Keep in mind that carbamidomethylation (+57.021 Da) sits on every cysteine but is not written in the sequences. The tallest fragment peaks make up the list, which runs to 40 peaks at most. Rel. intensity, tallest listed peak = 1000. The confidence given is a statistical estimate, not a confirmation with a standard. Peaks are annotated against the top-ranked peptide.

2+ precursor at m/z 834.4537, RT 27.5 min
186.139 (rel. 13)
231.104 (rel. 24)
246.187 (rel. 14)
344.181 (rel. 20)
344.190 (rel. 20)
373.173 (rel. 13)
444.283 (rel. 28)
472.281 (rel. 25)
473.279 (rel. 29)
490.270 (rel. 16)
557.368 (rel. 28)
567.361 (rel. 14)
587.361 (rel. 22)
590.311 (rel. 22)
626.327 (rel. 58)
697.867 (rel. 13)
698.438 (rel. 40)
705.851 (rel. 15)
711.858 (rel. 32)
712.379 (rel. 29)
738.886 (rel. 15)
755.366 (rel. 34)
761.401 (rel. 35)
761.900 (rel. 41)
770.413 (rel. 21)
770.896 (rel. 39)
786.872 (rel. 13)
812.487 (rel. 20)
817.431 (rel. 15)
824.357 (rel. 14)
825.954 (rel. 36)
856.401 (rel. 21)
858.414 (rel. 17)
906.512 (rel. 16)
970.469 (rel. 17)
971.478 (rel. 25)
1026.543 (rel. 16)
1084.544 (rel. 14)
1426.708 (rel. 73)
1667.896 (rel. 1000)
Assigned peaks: y(5) (626.327), y(6) (755.366), y(7) (856.401), y(8) (970.469), y(12) (1426.708), y(13)++ (770.413), b(4) (472.281), b(6) (698.438), b(7) (812.487), b(10)++ (590.311), b(12)++ (711.858), b(13)++ (761.401), y(13)-NH3++ (761.900), b(5)-H2O (567.361), a(4) (444.283), p-NH3++ (825.954), p (1667.896), int(LTE) (344.181)
Proposed peptide: KLTEIINTEHENVK (confidence 99%)
Formula: C72H122N20O25
Mass error: +2.3 ppm
Share of listed intensity explained: 79%
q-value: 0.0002
Observed mass: 1666.893 Da

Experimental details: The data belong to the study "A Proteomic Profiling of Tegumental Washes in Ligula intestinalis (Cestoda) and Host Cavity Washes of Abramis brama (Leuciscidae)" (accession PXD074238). Protease: trypsin. Acquisition was done on timsTOF Pro.